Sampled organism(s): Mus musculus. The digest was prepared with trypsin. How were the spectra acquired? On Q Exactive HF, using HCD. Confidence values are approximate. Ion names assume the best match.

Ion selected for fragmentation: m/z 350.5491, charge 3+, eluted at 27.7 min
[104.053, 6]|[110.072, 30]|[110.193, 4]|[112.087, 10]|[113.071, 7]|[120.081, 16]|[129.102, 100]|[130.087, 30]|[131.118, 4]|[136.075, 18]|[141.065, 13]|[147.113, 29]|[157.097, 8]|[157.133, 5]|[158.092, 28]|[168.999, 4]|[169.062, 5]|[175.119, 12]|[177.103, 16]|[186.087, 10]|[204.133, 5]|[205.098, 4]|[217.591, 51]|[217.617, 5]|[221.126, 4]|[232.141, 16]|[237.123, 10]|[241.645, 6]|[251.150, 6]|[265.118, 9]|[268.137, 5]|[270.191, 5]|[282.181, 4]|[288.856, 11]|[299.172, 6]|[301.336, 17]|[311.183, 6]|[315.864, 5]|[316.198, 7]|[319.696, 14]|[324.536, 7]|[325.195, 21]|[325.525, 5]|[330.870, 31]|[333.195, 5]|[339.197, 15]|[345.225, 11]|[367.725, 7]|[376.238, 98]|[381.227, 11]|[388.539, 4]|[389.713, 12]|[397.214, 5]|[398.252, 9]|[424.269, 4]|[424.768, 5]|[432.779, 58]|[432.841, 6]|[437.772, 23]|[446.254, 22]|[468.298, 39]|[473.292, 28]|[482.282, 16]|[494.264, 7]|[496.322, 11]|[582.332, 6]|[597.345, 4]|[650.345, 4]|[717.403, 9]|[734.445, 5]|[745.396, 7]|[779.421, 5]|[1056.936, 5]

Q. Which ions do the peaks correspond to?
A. 175.12 y1, 232.14 y2, 345.23 y3, 482.28 y4, 241.65 y4++, 319.70 y5++, 376.24 y6++, 432.78 y7++, 288.86 y7+++, 468.30 y8++, 186.09 b2, 299.17 b3, 311.18 y5-NH3++, 734.45 y6-NH3, 367.73 y6-NH3++, 424.27 y7-NH3++, 169.06 b2-NH3, 158.09 a2, 110.07 H immonium, 112.09 R-NH3 immonium

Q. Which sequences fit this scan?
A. NAILRHLGR
Probability correct: 99%